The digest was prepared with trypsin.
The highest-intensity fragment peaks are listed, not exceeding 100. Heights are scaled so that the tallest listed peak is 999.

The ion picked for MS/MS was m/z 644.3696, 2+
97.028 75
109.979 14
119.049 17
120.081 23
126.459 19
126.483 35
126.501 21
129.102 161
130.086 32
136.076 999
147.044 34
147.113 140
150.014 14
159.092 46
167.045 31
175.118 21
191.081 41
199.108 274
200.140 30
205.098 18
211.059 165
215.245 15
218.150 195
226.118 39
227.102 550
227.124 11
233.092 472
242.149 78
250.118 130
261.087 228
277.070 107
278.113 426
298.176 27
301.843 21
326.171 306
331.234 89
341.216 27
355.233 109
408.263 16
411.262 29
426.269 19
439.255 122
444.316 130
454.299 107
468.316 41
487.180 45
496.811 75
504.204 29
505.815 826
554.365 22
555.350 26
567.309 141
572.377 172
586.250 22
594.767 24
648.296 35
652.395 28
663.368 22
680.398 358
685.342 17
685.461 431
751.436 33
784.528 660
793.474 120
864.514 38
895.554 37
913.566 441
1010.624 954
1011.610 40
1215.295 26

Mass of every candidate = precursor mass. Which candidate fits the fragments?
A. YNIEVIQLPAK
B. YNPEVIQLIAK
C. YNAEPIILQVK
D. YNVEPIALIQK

Answer B: YNPEVIQLIAK. Matched ions (b and y): 5 for A, 12 for B, 4 for C and 6 for D.

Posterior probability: 99%
Identified fragments: 147.11 y1, 218.15 y2, 331.23 y3, 444.32 y4, 572.38 y5, 685.46 y6, 784.53 y7, 913.57 y8, 1010.62 y9, 505.82 y9++, 278.11 b2, 504.20 b4, 129.10 y1-H2O, 130.09 y1-NH3, 200.14 y2-H2O, 555.35 y5-NH3, 895.55 y8-H2O, 496.81 y9-H2O++, 261.09 b2-NH3, 487.18 b4-NH3, 586.25 b5-NH3, 250.12 a2, 199.11 int(PE-CO), 227.10 int(PE), 242.15 int(IQ), 326.17 int(PEV), 341.22 int(VIQ), 355.23 int(IQL), 426.27 int(QLIA), 439.26 int(PEVI), 454.30 int(VIQL), 468.32 int(IQLI), 567.31 int(PEVIQ), 680.40 int(PEVIQL), 136.08 immonium Y